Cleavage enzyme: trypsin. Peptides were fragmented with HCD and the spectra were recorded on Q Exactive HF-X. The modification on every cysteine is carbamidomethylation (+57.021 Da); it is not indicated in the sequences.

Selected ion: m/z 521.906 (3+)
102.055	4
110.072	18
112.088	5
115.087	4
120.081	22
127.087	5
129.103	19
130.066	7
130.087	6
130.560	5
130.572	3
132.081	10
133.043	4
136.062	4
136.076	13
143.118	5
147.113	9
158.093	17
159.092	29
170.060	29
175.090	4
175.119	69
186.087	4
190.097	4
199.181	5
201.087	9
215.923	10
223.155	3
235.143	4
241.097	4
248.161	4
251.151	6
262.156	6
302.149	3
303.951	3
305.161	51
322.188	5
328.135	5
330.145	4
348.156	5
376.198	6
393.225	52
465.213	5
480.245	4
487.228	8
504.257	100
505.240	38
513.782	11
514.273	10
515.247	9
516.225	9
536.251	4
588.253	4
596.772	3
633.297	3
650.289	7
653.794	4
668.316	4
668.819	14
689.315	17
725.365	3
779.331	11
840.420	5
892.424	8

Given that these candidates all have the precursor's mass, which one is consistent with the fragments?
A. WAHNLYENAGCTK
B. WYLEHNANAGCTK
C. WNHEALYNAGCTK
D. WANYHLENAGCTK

D, sequence WANYHLENAGCTK.

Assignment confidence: 0.99
Identified fragments:
102.055 → immonium E
110.072 → immonium H
129.103 → y1-H2O
130.087 → y1-NH3
133.043 → immonium C(cam)
136.076 → immonium Y
147.113 → y1
159.092 → immonium W
248.161 → y2
328.135 → b5-NH3++
465.213 → y4
515.247 → y9++
516.225 → prec-NH3+++
536.251 → y5
588.253 → y10-NH3++
596.772 → y10++
650.289 → y6
653.794 → y11++
689.315 → y12++
779.331 → y7
892.424 → y8